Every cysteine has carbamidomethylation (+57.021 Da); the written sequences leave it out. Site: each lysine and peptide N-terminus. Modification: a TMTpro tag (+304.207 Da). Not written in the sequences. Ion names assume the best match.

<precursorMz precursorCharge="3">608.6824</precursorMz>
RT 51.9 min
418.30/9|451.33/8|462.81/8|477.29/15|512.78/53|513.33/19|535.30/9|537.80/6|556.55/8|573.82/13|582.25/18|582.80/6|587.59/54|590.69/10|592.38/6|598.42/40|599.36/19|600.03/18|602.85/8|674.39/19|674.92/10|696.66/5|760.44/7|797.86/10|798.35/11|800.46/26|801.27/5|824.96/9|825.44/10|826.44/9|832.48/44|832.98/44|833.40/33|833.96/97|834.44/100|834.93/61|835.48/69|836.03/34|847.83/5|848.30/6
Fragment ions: y1 +K (451.33), y2 +F (598.42), y4 +SD (800.46), y6²⁺ +KD (674.39), b2 +GD (477.29), b4²⁺ +KD (512.78), b5²⁺ +S (556.55), precursor-H2O³⁺ (602.85), y2 M+1 (599.36), y4 M+1 (801.27)
Peptide: GDKDSDFK
Est. probability: 90%
Mods: only the fixed ones | Chemical formula: C62[13C]21H133N13[15N]6O25 | Mass error: +0.4 ppm | Matched intensity: 21% | Cleavages seen: 5 of 7 | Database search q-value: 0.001 | Neutral mass: 1823.025 Da

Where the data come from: The sample was prepared from Streptomyces formicae. Recorded for this sample: material: whole-cell biomass; medium: SFM agar; time: 5 days growth. Enzyme used for proteolysis: trypsin. Mass spectrometer Orbitrap Eclipse, fragmentation CID. The fragment scans are low resolution (about ±0.5 m/z).